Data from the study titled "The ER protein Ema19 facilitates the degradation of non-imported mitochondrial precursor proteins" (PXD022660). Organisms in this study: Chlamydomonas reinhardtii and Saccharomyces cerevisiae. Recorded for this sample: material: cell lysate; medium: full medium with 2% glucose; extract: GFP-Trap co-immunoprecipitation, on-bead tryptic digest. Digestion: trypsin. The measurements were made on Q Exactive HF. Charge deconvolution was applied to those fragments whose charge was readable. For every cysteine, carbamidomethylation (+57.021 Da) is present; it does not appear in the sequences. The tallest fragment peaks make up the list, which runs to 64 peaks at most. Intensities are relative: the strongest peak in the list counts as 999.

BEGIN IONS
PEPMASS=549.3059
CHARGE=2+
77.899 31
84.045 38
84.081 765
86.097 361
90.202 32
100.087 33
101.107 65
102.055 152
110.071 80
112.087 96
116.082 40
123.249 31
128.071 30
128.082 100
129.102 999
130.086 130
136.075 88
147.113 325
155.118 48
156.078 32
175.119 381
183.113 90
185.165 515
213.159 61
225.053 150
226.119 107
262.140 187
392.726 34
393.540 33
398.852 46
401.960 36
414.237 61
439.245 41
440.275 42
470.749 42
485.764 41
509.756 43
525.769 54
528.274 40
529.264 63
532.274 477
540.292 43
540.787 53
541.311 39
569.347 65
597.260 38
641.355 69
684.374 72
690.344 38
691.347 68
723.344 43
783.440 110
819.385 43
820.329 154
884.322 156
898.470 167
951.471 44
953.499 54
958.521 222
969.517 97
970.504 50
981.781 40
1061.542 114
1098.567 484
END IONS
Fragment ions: 175.119 -> y1 +R; 569.347 -> y4 +LH[+15.9949]K; 684.374 -> y5 +D; 783.440 -> y6 +V; 898.470 -> y7 +D; 969.517 -> y8 +A; 414.237 -> b4; 529.264 -> b5 +D; 439.245 -> y3-NH3; 183.113 -> b2-NH3; 101.107 -> a1; 540.292 -> prec-H2O++; 540.787 -> prec-NH3++; 84.081 -> imm(K-NH3); 86.097 -> imm(L/I); 110.071 -> imm(H); 112.087 -> imm(R-NH3)
Plausible peptides: {"KADVDLH[+15.9949]KR": 0.60}